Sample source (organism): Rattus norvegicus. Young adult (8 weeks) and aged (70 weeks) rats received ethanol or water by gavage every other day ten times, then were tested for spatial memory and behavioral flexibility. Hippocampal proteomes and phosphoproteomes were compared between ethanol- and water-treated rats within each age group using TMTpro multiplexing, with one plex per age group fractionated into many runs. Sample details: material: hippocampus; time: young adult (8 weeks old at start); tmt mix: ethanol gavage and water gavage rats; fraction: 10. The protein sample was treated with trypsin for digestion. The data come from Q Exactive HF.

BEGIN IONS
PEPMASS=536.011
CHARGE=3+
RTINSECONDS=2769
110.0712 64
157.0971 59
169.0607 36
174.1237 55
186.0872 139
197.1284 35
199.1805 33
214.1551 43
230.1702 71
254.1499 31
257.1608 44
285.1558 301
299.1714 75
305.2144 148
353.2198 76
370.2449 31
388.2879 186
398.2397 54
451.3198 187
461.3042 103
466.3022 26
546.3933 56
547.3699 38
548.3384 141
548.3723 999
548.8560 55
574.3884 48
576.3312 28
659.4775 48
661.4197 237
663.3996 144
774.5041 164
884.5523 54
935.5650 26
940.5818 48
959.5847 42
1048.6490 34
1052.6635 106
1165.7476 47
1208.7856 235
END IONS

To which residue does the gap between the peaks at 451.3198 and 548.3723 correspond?
Here the gap is 97.0525, a match for proline (P) with its residue mass of 97.0528.

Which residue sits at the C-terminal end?
Lysine, symbol K.

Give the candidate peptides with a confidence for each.
VGQLLK[TMTpro]DPK[TMTpro], 99%

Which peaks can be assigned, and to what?
b2 157.10, int(GQ) 186.09, a3 257.16, b3 285.16, int(GQL) 299.17, tag ion 305.21, a4 370.24, b4 398.24, y1 451.32, int(LK[TMTpro]) 546.39, int(K[TMTpro]D) 548.34, y2 548.37, int(LLK[TMTpro]) 659.48, int(LK[TMTpro]D) 661.42, y3 663.40, int(LLK[TMTpro]D) 774.50, y5 1208.79

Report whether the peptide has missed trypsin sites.
The enzyme failed to cut after K6, giving a count of 1.